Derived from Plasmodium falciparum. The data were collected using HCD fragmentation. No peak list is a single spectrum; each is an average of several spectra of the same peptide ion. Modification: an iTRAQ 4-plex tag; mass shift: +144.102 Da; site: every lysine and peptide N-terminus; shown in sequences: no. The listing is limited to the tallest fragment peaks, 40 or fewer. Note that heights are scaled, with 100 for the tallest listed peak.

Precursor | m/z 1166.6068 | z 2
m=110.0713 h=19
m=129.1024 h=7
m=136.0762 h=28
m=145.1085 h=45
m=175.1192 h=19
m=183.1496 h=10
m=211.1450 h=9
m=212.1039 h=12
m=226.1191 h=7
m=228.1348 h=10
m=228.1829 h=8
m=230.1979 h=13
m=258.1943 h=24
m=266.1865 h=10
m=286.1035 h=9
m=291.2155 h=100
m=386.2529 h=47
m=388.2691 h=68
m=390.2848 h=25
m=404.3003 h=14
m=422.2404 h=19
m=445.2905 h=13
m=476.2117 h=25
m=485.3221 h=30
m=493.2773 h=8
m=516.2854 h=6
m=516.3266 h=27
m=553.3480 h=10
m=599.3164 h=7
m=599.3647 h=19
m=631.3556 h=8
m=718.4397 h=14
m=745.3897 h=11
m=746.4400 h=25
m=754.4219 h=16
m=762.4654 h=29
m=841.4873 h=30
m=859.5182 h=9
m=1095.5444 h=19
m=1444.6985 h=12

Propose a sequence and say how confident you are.
  IQVGGFLFGSSPEDNSYVK	0.99

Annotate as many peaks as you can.
y1 291.2155, y2 390.2848, y3 553.3480, y5 754.4219, y8 1095.5444, b1 258.1943, b2 386.2529, b3 485.3221, b5 599.3647, b6 746.4400, b7 859.5182, a1 230.1979, a6 718.4397, internal-QV 228.1348, immonium Y 136.0762, cleaved tag 145.1085